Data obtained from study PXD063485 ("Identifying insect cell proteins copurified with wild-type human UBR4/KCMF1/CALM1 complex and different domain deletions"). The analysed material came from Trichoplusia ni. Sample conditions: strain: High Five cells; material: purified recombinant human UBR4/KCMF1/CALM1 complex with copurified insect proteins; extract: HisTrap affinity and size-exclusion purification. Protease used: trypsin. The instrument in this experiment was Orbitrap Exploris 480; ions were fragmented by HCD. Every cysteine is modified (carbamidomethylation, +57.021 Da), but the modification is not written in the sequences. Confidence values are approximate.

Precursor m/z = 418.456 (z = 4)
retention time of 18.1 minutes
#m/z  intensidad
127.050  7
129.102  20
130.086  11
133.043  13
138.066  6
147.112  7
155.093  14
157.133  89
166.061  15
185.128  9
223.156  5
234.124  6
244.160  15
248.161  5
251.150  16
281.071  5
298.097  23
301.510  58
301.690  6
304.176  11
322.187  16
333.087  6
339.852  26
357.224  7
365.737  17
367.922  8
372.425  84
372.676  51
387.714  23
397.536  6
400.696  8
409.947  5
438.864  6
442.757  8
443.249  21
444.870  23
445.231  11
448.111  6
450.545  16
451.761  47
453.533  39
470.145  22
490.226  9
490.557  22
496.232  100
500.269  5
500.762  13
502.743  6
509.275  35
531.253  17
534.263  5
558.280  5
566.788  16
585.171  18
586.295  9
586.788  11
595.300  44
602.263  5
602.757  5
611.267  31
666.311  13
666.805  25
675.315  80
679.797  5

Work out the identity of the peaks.
- 147.11: y_1
- 248.16: y_2
- 365.74: y_6²⁺
- 244.16: y_6³⁺
- 451.76: y_8²⁺
- 301.51: y_8³⁺
- 509.28: y_9²⁺
- 339.85: y_9³⁺
- 566.79: y_10²⁺
- 595.30: y_11²⁺
- 675.32: y_12²⁺
- 450.55: y_12³⁺
- 496.23: y_13³⁺
- 372.43: y_13⁴⁺
- 400.70: y_14⁴⁺
- 185.13: b_2
- 322.19: b_3
- 129.10: y_1-H2O
- 130.09: y_1-NH3
- 357.22: y_6-NH3²⁺
- 442.76: y_8-H2O²⁺
- 443.25: y_8-NH3²⁺
- 500.27: y_9-H2O²⁺
- 500.76: y_9-NH3²⁺
- 558.28: y_10-NH3²⁺
- 586.30: y_11-H2O²⁺
- 586.79: y_11-NH3²⁺
- 666.31: y_12-H2O²⁺
- 666.81: y_12-NH3²⁺
- 304.18: b_3-H2O
- 157.13: a_2
- 223.16: internal-IH-CO
- 251.15: internal-IH
- 298.10: internal-HC
- 333.09: internal-CGD
- 448.11: internal-CGDD
- 470.15: internal-HCGD
- 133.04: imm(C(cam))
- 372.68: y_13⁴⁺ M+1

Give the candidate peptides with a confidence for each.
AIHCGDDGDRGRITK, 99%